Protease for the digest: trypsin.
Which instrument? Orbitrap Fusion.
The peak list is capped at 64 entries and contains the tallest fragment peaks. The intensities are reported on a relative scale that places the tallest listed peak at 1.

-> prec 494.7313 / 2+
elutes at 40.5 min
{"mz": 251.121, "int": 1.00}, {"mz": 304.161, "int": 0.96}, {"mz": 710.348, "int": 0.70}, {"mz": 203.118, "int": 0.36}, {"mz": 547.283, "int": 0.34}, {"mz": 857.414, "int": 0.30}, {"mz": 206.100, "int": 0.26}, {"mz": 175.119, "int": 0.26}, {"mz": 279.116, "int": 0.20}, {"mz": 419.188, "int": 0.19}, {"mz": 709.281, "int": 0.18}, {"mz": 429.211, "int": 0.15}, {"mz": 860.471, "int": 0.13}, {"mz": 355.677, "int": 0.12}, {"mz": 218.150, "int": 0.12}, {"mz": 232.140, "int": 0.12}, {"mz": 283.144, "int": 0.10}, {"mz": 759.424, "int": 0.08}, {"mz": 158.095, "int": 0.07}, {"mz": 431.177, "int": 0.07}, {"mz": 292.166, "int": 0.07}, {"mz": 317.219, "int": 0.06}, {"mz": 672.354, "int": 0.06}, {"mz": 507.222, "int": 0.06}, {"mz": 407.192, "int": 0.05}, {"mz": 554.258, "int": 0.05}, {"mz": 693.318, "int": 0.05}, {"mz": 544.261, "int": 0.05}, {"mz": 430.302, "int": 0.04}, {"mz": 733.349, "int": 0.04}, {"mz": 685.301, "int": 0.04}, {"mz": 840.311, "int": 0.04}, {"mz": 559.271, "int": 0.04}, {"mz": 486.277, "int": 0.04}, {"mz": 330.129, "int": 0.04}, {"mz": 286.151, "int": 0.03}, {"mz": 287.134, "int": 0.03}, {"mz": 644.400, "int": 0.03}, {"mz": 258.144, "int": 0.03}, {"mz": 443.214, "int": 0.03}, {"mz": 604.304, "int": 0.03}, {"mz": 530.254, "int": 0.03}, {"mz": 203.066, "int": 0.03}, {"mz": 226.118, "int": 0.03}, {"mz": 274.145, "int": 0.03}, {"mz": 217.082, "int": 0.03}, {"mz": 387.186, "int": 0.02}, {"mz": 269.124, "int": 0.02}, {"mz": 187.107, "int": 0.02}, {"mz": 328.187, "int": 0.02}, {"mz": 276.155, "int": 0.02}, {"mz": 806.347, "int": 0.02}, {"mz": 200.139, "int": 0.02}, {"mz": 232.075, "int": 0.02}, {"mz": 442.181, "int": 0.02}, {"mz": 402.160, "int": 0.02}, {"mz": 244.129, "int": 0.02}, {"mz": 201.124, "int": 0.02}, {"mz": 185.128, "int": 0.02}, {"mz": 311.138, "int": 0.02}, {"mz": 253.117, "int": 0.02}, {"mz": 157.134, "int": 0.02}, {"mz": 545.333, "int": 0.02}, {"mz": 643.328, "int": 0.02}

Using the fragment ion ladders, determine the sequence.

The 2+ precursor ion, m/z 494.7313, has neutral mass 987.448 Da.

Take water plus a proton (19.018) as the start and read the y series from the C-terminus:
y1 175.119: +156.101 = R
y2 304.161: +129.042 = E
y3 419.188: +115.027 = D
y4 547.283: +128.095 = K
y5 710.348: +163.065 = Y
y6 857.414: +147.066 = F
From the end of the y ladder to the whole peptide (MH+): 131.04 = M

Starting from a proton (1.007), the b series reads from the N-terminus:
b2 279.116: +278.109 = possibly D + Y, or F + M
b3 442.181: +163.065 = Y
b5 685.301: +243.120 = possibly D + K, or G + W, or R + S
Last b ion to whole peptide (MH+, less water): 285.14 = possibly E + R, or V + W

With a calculated mass of 987.448 Da, MFYKDER is the matched peptide.

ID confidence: near certain
What each peak is: 251.121 = a2 | 304.161 = y2 | 710.348 = y5 | 547.283 = y4 | 857.414 = y6 | 175.119 = y1 | 279.116 = b2 | 419.188 = y3 | 429.211 = y6++ | 355.677 = y5++ | 283.144 = internal FY-CO | 292.166 = internal YK | 407.192 = internal YKD | 554.258 = internal FYKD | 693.318 = y5-NH3 | 685.301 = b5 | 286.151 = y2-H2O | 287.134 = y2-NH3 | 530.254 = y4-NH3 | 274.145 = y4++ | 442.181 = b3 | 402.160 = y3-NH3 | 244.129 = internal KD | 311.138 = internal FY
Probably mixed in: KTDVDIVAK [z=2] - 218.150 = y2 | 317.219 = y3 | 430.302 = y4 | 559.271 = b5 | 644.400 = y6 | 672.354 = b6 | 759.424 = y7 | 860.471 = y8